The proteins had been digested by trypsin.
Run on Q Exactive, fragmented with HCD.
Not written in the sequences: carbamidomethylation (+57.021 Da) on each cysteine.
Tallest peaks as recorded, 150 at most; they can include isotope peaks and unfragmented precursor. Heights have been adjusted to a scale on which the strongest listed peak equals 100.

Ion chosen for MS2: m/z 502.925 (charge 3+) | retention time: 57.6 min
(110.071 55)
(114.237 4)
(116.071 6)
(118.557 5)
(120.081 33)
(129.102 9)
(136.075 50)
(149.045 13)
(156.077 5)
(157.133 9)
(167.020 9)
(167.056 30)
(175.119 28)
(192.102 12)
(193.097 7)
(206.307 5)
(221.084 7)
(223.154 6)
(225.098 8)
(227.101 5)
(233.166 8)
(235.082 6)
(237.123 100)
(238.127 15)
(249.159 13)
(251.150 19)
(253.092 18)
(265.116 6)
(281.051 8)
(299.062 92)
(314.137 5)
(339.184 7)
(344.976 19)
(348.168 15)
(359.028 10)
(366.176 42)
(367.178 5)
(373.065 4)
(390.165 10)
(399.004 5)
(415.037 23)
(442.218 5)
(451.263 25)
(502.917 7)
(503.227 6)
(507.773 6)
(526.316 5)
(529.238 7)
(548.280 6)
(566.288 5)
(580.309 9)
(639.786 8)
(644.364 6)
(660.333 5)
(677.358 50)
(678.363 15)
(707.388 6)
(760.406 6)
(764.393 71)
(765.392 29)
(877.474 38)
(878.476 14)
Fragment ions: 175.119 [y1 +R] | 451.263 [y3 +YL] | 580.309 [y4 +E] | 677.358 [y5 +P] | 339.184 [y5²⁺] | 764.393 [y6 +S] | 877.474 [y7 +L] | 507.773 [y8²⁺ +H] | 265.116 [b2 +TY] | 660.333 [y5-NH3] | 237.123 [a2] | 223.154 [internal HL-CO] | 225.098 [internal DH-CO] | 227.101 [internal PE] | 251.150 [internal HL] | 253.092 [internal DH] | 314.137 [internal SPE] | 366.176 [internal LDH] | 390.165 [internal PEY] | 529.238 [internal YLDH] | 110.071 [immonium H] | 136.075 [immonium Y] | 238.127 [a2 iso1] | 367.178 [internal LDH iso1] | 678.363 [y5 iso1] | 765.392 [y6 iso1] | 878.476 [y7 iso1]
Likeliest peptide: TYLDHLSPEYLR
Chance of being right: 0.99
Chemical formula: C69H103N17O21
Theoretical neutral mass: 1505.7514 Da
Matched intensity: 61%
Bond coverage: 8 of 11
Precursor neutral mass: 1505.753 Da
Residues whose order the peaks leave open: T1-Y2, L3-D4, Y10-L11